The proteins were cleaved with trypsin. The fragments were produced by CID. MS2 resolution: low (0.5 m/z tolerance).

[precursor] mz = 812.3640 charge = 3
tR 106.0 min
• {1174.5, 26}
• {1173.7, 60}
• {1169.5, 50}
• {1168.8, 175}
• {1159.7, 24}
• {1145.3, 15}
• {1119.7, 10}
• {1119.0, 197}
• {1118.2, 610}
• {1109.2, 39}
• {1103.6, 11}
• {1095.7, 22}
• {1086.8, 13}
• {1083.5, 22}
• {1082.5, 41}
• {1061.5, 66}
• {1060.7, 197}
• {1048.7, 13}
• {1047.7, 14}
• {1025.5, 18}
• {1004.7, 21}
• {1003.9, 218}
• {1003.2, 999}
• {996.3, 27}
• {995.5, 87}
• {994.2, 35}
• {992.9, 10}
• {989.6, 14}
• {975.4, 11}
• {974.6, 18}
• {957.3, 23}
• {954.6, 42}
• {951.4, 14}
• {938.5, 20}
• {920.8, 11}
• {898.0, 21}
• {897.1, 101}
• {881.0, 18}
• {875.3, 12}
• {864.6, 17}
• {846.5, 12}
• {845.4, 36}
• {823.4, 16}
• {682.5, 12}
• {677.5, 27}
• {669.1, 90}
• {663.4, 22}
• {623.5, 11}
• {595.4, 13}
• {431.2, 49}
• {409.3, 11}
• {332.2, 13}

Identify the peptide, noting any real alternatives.
VTDDPDYNRGGYGSDDLWYVK
Estimated confidence: very high, 99%

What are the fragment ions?
431.2 b4 | 669.1 y17+++ | 677.5 b12++ | 897.1 y15++ | 938.5 y7 | 954.6 y16++ | 1003.2 y17++ | 1060.7 y18++ | 1082.5 y9 | 1083.5 y9 M+1 | 1095.7 b19++ | 1118.2 y19++ | 1159.7 y20-H2O++ | 1168.8 y20++

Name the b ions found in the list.
b4, b12 and b19.